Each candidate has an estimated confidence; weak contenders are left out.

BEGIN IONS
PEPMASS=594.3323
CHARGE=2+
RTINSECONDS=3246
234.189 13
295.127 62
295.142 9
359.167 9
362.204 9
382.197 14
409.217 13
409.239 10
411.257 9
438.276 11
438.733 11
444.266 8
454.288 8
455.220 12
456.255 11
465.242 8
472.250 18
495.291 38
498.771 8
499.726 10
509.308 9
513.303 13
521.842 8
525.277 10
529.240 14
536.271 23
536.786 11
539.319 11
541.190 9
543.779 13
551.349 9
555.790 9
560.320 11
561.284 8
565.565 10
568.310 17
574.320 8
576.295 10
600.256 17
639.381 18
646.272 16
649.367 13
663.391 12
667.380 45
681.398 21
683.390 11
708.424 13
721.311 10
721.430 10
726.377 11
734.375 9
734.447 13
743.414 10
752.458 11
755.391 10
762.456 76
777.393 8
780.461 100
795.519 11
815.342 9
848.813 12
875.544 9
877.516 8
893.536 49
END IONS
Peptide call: LLATGGPAVLFE, probability 50%
Neutral mass: 1186.650 Da
Peak assignments:
  295.127 y2
  438.276 b5-H2O
  495.291 b6-H2O
  513.303 b6
  663.391 b8-H2O
  681.398 b8
  762.456 b9-H2O
  780.461 b9
  875.544 b10-H2O
  893.536 b10

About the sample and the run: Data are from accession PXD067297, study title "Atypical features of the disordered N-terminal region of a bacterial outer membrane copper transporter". organism=Caulobacter vibrioides NA1000. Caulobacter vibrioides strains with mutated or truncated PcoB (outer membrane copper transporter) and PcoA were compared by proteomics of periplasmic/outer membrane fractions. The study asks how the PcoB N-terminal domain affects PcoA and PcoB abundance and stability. Sample conditions: strain: NA1000; medium: PYE. For digestion, trypsin was used. The mass spectrometer was timsTOF Pro.